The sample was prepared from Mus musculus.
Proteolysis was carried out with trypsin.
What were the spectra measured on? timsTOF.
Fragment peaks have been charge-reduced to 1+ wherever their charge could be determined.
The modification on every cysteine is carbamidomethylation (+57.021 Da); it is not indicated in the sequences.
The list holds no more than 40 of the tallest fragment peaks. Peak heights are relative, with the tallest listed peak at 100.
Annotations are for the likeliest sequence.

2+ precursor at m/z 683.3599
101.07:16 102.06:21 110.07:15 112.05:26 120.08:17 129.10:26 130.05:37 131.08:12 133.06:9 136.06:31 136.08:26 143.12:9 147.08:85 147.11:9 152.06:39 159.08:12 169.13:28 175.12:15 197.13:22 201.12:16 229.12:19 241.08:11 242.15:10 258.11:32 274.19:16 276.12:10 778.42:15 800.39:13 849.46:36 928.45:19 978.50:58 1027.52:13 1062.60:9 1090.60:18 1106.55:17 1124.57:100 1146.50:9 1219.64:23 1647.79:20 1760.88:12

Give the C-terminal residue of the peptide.
Glutamine, symbol Q.

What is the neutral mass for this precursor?
The calculation (m/z − 1.00728) × 2 returns 1364.705 Da.

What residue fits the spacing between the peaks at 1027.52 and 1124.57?
A difference of 97.05 is observed; it matches proline (P), residue mass 97.05.

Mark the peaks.
147.08 y1 +Q, 276.12 y2 +E, 800.39 y7, 928.45 y8 +Q, 1027.52 y9 +V, 1124.57 y10 +P, 242.15 b3 +AGL, 1090.60 b11, 1219.64 b12 +E, 130.05 y1-NH3, 258.11 y2-H2O, 1106.55 y10-H2O, 101.07 a2, 1062.60 a11, 169.13 internal PV-CO, 197.13 internal PV, 102.06 E immonium

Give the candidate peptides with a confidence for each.
AGLPVQRPEAAEQ - 99%